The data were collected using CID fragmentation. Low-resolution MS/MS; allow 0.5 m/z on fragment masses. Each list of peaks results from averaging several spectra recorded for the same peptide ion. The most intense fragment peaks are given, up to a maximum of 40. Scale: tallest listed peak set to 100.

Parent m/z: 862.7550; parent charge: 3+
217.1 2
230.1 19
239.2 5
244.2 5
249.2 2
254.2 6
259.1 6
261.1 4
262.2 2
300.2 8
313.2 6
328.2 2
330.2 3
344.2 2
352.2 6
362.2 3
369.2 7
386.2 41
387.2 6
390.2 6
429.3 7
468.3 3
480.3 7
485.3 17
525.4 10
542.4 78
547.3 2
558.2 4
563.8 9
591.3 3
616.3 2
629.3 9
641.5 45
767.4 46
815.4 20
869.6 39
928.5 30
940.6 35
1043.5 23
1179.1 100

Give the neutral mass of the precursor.
(m/z − 1.00728) × 3 = 2585.243 Da.

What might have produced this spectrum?
HTIQGDYIDTMEEIADLVGVRPN - 0.99

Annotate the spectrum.
1179.1 [b21 2+], 542.4 [y5], 767.4 [b13 2+], 641.5 [y6], 386.2 [y3], 869.6 [y8], 940.6 [y9], 928.5 [b8], 1043.5 [b9], 815.4 [b7], 230.1 [y2], 485.3 [y4], 525.4 [y5-NH3], 629.3 [b11-H2O 2+], 563.8 [b10-H2O 2+], 480.3 [b4], 369.2 [y3-NH3], 387.2 [y3 isotope], 352.2 [b3], 239.2 [b2], 468.3 [y4-NH3]